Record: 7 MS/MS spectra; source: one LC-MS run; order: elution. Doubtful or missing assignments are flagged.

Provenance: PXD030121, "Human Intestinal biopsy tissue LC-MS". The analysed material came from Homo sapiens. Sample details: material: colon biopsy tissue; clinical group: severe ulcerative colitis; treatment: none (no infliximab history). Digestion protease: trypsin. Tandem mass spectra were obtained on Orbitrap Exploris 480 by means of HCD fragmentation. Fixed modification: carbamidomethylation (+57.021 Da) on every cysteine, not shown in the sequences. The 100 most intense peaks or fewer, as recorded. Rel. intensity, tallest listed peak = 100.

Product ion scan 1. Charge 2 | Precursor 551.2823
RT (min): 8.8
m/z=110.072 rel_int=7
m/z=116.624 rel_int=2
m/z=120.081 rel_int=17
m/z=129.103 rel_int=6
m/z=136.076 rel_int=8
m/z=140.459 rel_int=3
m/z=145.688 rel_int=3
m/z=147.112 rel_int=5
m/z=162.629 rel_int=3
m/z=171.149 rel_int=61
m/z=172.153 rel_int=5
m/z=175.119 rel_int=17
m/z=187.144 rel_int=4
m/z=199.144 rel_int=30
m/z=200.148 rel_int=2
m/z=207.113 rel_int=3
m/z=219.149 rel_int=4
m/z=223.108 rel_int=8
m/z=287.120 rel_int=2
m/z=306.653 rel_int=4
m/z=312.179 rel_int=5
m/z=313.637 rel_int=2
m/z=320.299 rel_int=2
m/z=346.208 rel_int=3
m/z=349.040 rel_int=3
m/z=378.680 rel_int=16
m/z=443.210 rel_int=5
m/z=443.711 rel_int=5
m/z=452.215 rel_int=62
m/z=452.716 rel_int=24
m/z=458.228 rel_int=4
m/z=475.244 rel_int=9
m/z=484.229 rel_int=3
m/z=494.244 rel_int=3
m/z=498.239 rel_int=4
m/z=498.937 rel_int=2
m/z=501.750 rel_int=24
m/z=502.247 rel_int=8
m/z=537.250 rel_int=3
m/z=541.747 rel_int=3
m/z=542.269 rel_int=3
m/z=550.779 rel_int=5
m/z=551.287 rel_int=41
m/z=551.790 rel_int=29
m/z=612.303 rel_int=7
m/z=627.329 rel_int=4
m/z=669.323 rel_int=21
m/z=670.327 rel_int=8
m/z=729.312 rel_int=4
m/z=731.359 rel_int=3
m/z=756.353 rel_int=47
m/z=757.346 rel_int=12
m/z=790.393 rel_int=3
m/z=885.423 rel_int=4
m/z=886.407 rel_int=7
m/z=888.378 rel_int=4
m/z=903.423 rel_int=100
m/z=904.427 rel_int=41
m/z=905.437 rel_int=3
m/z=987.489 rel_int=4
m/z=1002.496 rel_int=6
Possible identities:
1. VVFSGHYHR 99%
Theoretical neutral mass: 1100.5516 Da
From protein: Serine/threonine-protein phosphatase CPPED1 (CPPED1, Q9BRF8)
Residues: 242-250
Stretches of unproven order: none
Annotation: 903.423 y7, 452.215 y7^2, 171.149 a2, 756.353 y6, 551.287 prec^2, 904.427 y7 13C, 199.144 b2, 551.790 prec^2 13C, 452.716 y7^2 13C, 501.750 y8^2, 669.323 y5, 120.081 imm F, 175.119 y1, 378.680 y6^2, 475.244 y3, 136.076 imm Y, 502.247 y8^2 13C, 670.327 y5 13C, 110.072 imm H, 612.303 y4, 886.407 y7-NH3, 1002.496 y8, 312.179 y2, 172.153 a2 13C, 443.210 y7-H2O^2, 885.423 y7-H2O, 627.329 b6, 306.653 y4^2, 905.437 y7 13C2, 542.269 prec-H2O^2, 790.393 b7, 346.208 b3, 200.148 b2 13C

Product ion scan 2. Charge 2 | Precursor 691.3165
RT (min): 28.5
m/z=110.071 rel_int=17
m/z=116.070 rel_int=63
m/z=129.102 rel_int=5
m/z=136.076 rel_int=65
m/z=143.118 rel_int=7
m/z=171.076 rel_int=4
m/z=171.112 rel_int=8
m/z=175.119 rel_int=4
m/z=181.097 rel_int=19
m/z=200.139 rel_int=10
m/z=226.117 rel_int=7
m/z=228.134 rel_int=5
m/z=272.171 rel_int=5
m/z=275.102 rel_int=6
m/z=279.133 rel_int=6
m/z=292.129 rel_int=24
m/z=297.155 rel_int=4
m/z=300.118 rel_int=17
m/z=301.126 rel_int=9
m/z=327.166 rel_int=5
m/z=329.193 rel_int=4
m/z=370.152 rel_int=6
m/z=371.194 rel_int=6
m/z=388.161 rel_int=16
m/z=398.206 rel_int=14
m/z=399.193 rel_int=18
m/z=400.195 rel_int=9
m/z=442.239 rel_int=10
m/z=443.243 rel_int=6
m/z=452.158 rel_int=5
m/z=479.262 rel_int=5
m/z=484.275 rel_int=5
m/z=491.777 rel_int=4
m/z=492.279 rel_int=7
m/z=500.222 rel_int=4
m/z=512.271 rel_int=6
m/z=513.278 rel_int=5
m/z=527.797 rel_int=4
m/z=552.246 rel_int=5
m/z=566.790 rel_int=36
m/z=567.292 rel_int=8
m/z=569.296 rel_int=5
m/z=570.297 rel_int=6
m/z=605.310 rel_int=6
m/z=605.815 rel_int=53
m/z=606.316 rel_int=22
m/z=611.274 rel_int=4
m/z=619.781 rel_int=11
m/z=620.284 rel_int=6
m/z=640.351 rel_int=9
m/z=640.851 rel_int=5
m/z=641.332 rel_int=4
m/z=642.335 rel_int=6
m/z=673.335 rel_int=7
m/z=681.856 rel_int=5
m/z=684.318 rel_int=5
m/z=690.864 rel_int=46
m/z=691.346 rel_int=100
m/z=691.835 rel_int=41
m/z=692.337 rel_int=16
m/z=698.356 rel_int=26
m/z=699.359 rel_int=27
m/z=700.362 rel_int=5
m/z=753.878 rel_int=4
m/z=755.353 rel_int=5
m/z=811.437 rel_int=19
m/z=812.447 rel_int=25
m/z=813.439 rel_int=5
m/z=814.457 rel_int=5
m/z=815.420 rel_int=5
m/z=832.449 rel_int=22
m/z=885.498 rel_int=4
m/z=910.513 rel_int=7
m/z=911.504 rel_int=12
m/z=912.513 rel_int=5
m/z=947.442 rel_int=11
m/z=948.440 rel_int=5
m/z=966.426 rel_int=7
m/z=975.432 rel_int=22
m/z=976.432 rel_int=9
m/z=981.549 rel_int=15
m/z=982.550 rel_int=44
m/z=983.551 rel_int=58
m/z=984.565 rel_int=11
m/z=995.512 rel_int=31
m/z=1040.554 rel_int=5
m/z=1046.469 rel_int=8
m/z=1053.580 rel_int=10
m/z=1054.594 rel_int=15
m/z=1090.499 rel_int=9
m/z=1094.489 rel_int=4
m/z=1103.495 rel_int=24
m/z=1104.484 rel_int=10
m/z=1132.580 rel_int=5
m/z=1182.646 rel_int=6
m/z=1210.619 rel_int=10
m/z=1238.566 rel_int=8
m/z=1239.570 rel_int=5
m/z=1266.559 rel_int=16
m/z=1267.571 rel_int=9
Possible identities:
1. YQCTLTHAAGYP 99%
Theoretical neutral mass: 1380.6132 Da
From protein: Lymphocyte cytosolic protein 2 (LCP2, Q13094)
Residues: 522-533
Stretches of unproven order: Y1-Q2, T4-A8
Annotation: 136.076 imm Y, 116.070 y1, 1103.495 b10, 292.129 b2, 975.432 b8, 110.071 imm H, 1266.559 b11, 947.442 a8, 976.432 b8 13C, 1090.499 y10, 1267.571 b11 13C, 1238.566 a11, 1046.469 b9, 279.133 y2, 275.102 b2-NH3, 1239.570 a11 13C, 552.246 b10^2, 948.440 a8 13C, 452.158 b3

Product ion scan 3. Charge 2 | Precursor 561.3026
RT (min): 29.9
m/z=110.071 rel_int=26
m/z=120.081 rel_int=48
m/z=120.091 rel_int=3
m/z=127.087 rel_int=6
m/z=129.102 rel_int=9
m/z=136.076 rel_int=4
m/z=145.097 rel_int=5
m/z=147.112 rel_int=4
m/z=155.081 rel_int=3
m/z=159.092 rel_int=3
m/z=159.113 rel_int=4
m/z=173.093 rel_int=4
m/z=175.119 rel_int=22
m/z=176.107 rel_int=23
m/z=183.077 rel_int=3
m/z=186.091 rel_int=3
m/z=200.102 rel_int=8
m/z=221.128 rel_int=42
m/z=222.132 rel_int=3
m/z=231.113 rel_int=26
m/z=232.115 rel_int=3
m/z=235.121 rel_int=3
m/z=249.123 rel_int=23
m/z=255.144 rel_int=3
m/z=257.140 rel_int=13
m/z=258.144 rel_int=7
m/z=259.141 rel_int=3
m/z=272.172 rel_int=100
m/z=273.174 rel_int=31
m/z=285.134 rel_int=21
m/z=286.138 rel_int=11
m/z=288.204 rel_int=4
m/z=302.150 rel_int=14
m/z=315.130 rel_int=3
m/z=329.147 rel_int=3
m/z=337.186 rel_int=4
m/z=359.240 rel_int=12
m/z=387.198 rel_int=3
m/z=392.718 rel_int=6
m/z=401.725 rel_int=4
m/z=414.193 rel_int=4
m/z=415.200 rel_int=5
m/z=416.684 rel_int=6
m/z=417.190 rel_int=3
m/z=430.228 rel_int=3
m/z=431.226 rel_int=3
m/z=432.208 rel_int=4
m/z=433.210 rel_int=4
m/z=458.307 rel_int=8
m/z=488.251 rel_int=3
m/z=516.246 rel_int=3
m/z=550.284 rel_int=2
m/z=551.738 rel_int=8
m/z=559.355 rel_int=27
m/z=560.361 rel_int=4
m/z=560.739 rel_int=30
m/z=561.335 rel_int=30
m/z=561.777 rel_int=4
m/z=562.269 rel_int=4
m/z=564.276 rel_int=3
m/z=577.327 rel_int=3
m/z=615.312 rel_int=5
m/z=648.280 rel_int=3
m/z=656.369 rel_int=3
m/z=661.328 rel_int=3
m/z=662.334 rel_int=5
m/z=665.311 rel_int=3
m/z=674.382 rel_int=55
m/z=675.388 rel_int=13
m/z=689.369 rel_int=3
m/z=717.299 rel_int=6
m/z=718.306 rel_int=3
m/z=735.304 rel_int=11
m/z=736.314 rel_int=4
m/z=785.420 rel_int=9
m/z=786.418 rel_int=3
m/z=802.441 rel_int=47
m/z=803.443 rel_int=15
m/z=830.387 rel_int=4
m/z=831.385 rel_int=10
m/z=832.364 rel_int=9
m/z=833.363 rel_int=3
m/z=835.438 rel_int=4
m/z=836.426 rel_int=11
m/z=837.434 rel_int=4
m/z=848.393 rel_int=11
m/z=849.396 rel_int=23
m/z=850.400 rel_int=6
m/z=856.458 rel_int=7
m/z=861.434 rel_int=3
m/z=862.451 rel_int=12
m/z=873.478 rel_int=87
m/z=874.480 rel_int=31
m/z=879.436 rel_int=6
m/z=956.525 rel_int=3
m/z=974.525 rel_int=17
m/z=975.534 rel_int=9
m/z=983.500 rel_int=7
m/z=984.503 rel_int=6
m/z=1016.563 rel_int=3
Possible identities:
1. FTAQDTVAIR 99%
Theoretical neutral mass: 1120.5877 Da
From protein: GTPase IMAP family member 5 (GIMAP5, Q96F15)
Residues: 123-132
Stretches of unproven order: none
Annotation: 873.478 y8, 674.382 y6, 120.081 imm F, 802.441 y7, 221.128 a2, 874.480 y8 13C, 559.355 y5, 231.113 b2-H2O, 249.123 b2, 175.119 y1, 974.525 y9, 803.443 y7 13C, 302.150 b3-H2O, 675.388 y6 13C, 359.240 y3, 785.420 y7-NH3, 975.534 y9 13C, 458.307 y4, 200.102 int. AQ, 856.458 y8-NH3, 392.718 y7-H2O^2, 145.097 int. TA-CO, 288.204 y2, 173.093 int. TA, 560.361 y5 13C, 401.725 y7^2, 222.132 a2 13C, 786.418 y7-NH3 13C, 155.081 int. TA-H2O, 656.369 y6-H2O, 232.115 b2-H2O 13C, 315.130 int. AQD
Likely interfering peptide: YEHASFIPSCTPDR (3+), giving 387.198 y3, 648.280 y5, 735.304 b6, 832.364 y7, 848.393 b7

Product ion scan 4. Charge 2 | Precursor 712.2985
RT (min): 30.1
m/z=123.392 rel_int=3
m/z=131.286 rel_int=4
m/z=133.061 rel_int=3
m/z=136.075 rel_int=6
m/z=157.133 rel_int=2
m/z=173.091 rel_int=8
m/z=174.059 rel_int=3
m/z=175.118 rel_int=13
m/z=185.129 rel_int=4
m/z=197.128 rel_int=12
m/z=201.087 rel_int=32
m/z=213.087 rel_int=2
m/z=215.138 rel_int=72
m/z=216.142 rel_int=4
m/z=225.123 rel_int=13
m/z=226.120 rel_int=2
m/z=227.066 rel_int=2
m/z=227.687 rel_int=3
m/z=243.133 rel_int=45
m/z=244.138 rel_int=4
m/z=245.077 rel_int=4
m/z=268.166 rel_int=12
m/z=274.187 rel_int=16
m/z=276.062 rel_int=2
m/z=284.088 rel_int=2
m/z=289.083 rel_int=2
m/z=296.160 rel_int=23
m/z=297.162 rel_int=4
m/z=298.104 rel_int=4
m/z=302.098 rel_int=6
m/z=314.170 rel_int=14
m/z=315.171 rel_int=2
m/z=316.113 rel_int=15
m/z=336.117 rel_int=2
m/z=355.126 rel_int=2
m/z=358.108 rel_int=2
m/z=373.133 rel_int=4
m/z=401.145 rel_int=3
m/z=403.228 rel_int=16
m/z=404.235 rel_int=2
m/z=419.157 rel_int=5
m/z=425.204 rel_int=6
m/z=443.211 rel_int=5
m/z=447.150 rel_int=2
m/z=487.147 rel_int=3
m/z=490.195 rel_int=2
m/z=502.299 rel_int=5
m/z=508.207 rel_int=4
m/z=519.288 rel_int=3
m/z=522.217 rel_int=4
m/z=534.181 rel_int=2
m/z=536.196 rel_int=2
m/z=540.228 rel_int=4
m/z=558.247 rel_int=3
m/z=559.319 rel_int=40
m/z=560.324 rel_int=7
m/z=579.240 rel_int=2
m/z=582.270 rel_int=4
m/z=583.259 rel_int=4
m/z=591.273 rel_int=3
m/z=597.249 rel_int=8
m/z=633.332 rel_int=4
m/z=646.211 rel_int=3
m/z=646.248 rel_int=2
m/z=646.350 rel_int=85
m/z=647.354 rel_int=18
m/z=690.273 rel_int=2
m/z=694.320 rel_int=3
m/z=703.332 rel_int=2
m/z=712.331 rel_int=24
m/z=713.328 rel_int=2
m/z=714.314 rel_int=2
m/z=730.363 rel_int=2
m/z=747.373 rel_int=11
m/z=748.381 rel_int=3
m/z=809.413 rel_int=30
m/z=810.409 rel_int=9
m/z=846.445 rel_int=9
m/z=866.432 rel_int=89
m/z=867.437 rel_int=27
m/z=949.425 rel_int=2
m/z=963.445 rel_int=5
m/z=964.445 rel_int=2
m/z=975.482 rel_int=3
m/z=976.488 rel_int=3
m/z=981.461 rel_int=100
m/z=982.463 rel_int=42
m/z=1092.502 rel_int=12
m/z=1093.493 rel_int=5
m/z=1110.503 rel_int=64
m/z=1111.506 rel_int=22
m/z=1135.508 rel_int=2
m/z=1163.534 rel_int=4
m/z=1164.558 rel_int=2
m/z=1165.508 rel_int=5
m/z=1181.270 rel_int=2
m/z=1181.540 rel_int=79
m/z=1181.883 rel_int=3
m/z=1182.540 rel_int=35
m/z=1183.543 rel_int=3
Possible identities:
1. [+42.0106]-MDCEVNNGSSLR 90%
Theoretical neutral mass: 1422.5868 Da
From protein: BH3-interacting domain death agonist (BID, P55957)
Residues: 1-12
Stretches of unproven order: G8-L11
Annotation: 175.118 y1, 747.373 y7, 846.445 y8, 633.332 y6, 519.288 y5, 975.482 y9, 174.059 b1, 748.381 y7 13C, 976.488 y9 13C, 289.083 b2, 1135.508 y10
Likely interfering peptide: ELAEDGYSGVEVR (2+), giving 243.133 b2, 274.187 y2, 314.170 b3, 403.228 y3, 443.211 b4, 502.299 y4, 559.319 y5, 646.350 y6, 809.413 y7, 866.432 y8, 981.461 y9, 1110.503 y10, 1181.540 y11

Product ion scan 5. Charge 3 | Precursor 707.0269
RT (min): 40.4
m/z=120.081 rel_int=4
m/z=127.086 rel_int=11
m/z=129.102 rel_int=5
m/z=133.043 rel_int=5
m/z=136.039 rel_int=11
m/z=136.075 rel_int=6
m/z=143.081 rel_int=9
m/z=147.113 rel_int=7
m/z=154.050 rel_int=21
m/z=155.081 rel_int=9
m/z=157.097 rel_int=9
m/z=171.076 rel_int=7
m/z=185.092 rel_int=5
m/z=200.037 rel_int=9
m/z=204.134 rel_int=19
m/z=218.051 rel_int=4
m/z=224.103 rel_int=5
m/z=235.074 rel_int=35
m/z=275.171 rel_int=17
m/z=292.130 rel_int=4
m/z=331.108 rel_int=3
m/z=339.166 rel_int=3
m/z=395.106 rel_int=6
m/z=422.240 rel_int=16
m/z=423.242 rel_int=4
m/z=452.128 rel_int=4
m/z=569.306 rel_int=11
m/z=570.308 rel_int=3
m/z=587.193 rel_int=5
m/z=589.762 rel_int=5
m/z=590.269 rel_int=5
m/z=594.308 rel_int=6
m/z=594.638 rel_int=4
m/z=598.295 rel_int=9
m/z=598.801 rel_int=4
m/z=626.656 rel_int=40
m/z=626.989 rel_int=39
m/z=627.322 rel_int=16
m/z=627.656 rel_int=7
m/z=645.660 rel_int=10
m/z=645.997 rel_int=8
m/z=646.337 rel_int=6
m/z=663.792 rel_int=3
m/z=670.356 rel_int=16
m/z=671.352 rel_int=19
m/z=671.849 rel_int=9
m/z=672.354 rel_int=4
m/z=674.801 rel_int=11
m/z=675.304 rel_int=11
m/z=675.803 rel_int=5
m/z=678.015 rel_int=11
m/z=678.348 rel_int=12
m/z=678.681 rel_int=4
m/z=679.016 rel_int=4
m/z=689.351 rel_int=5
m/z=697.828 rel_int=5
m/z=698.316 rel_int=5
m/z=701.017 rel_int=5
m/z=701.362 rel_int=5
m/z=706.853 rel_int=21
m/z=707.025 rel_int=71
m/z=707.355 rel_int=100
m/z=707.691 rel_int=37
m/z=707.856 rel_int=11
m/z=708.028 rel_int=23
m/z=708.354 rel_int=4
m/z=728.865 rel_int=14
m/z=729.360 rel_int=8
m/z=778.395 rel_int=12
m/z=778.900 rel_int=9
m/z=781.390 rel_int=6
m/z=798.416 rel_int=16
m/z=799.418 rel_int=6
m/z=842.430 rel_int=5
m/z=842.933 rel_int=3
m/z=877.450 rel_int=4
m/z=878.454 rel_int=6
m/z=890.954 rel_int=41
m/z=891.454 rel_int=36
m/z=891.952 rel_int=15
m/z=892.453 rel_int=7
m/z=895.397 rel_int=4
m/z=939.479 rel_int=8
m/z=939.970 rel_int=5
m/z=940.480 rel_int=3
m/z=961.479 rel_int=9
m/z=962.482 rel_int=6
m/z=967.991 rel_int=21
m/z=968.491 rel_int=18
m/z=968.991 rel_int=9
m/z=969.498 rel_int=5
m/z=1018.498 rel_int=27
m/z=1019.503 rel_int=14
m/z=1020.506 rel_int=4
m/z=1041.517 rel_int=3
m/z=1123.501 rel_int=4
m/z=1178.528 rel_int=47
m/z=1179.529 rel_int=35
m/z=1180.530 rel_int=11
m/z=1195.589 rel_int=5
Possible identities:
1. SPGPPQVDGTPTMSLERPPR 90%
Theoretical neutral mass: 2118.0528 Da
From protein: Phosphoinositide 3-kinase adapter protein 1 (PIK3AP1, Q6ZUJ8)
Residues: 759-778
Stretches of unproven order: G9-R20
Annotation: 707.355 prec^3 13C, 707.025 prec^3, 890.954 y16^2, 626.656 y17^3, 626.989 y17^3 13C, 707.691 prec^3 13C2, 891.454 y16^2 13C, 708.028 prec^3 13C3, 967.991 y18^2, 671.352 y12^2, 968.491 y18^2 13C, 627.322 y17^3 13C2, 891.952 y16^2 13C2, 728.865 y13^2, 678.348 y19^3 13C, 778.395 y14^2, 678.015 y19^3, 645.660 y18^3, 778.900 y14^2 13C, 968.991 y18^2 13C2, 157.097 a2, 671.849 y12^2 13C, 939.479 y17^2, 729.360 y13^2 13C, 645.997 y18^3 13C, 627.656 y17^3 13C3, 892.453 y16^2 13C3, 646.337 y18^3 13C2, 701.017 prec-H2O^3, 969.498 y18^2 13C3, 224.103 b3-H2O, 842.430 y15^2, 185.092 b2, 679.016 y19^3 13C3, 672.354 y12^2 13C2, 678.681 y19^3 13C2, 842.933 y15^2 13C, 339.166 b4
Likely interfering peptide: SM[+15.9949]CGYQTFFAGK (2+), giving 147.113 y1, 204.134 y2, 235.074 b2, 275.171 y3, 395.106 b3, 422.240 y4, 452.128 b4, 569.306 y5, 670.356 y6, 798.416 y7, 961.479 y8, 1018.498 y9, 1178.528 y10

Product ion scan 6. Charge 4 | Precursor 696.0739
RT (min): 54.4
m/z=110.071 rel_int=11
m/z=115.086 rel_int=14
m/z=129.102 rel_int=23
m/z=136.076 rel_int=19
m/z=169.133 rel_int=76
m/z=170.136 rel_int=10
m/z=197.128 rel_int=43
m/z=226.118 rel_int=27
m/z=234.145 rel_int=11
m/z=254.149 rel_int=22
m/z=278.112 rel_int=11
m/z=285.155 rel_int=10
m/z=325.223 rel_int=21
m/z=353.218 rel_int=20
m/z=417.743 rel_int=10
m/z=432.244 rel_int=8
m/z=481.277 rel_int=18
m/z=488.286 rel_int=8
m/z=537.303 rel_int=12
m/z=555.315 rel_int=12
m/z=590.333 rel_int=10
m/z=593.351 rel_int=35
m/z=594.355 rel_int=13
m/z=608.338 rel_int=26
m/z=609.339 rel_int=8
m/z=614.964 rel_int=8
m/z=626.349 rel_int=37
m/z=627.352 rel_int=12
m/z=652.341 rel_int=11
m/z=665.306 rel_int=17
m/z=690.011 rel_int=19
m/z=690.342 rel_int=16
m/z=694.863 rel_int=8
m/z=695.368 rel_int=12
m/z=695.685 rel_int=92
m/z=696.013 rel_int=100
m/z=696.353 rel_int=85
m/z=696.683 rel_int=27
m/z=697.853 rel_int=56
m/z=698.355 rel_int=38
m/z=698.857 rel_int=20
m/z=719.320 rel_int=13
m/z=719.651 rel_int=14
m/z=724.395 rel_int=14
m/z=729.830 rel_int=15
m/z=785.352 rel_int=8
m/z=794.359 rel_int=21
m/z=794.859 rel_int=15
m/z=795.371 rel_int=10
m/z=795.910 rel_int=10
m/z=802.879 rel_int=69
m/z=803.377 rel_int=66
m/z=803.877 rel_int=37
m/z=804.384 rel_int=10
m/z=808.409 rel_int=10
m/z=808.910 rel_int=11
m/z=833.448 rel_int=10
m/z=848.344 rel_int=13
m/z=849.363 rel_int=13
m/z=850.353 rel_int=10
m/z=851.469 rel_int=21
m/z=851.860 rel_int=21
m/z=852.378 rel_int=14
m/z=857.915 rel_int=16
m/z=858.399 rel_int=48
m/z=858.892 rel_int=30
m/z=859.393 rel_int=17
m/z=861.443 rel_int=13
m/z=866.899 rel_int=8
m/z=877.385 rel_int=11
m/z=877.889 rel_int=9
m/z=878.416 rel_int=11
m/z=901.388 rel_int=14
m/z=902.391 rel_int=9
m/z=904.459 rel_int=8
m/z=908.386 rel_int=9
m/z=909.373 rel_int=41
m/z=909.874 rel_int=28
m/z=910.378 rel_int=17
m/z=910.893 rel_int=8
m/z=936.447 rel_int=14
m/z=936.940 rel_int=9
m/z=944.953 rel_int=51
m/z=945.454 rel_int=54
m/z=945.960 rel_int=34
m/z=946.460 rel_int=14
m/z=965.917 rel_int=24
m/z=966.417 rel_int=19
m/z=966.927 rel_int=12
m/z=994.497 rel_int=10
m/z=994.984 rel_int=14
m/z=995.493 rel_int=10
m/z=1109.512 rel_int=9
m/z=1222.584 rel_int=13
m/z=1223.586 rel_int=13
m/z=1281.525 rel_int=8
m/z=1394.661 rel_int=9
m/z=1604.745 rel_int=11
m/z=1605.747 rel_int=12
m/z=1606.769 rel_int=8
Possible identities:
1. APLTATAPQLDDEEM[+15.9949]YSAHMPAHLR 80%
2. APLTATAPQLDDEEMYSAHM[+15.9949]PAHLR 5%
The site of the modification is ambiguous.
From protein: Marginal zone B- and B1-cell-specific protein (MZB1, Q8WU39)
Residues: 25-49
Annotation (top candidate): 909.373 y15^2, 626.349 b7, 593.351 y5, 909.874 y15^2 13C, 608.338 b7-H2O, 965.917 y16^2, 794.359 y13^2, 851.469 b9, 851.860 y14^2, 136.076 imm Y, 966.417 y16^2 13C, 665.306 y11^2, 910.378 y15^2 13C2, 794.859 y13^2 13C, 729.830 y12^2, 724.395 y6, 719.651 y18^3 13C, 861.443 y7, 594.355 y5 13C, 719.320 y18^3, 627.352 b7 13C, 537.303 b6-H2O, 555.315 b6, 110.071 imm H, 877.385 y15-CH4SO^2, 833.448 b9-H2O, 1394.661 y12-CH4SO, 877.889 y15-CH4SO^2 13C, 785.352 y13-H2O^2, 609.339 b7-H2O 13C

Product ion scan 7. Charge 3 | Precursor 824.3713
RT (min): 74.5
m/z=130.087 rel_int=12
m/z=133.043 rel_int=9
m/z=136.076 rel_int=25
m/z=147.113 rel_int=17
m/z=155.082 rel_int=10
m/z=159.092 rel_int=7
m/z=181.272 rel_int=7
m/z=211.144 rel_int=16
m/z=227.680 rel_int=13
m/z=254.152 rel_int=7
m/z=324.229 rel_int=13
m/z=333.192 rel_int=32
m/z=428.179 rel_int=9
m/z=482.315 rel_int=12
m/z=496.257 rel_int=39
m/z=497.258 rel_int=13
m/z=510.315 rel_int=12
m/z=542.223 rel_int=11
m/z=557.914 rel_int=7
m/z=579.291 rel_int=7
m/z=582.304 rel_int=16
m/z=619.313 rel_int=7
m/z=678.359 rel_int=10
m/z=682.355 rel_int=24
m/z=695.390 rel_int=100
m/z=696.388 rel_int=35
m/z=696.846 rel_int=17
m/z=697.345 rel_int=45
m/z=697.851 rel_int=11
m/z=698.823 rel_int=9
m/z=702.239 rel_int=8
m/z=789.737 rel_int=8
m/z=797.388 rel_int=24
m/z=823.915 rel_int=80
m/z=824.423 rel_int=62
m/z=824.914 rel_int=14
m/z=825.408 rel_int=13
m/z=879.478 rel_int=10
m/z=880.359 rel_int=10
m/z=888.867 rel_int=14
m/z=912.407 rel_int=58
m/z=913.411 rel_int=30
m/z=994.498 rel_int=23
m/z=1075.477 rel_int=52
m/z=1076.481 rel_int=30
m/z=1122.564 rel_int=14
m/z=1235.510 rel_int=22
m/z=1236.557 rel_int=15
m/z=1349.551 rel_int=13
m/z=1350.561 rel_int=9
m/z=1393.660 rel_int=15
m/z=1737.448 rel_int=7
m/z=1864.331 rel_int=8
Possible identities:
1. LPLWGQPSDQNCYDDSVYWK 99%
Theoretical neutral mass: 2470.0900 Da
From protein: Ammonium transporter Rh type A (RHAG, Q02094)
Residues: 385-404
Stretches of unproven order: L1-P2, G5-Q6, P7-S8, S16-V17
Annotation: 695.390 b6, 912.407 y7, 1075.477 y8, 496.257 y3, 696.388 b6 13C, 333.192 y2, 1076.481 y8 13C, 913.411 y7 13C, 136.076 imm Y, 797.388 y6, 682.355 y5, 994.498 b9, 1235.510 y9, 147.113 y1, 211.144 b2, 582.304 int. PLWGQ, 888.867 y14^2, 1122.564 b10, 324.229 b3, 497.258 y3 13C, 1349.551 y10, 510.315 b4, 130.087 y1-NH3, 482.315 a4, 542.223 int. PSDQN, 678.359 b6-NH3, 880.359 y14-NH3^2, 879.478 b8, 428.179 int. QPSD, 1350.561 y10 13C, 133.043 imm C(cam), 159.092 imm W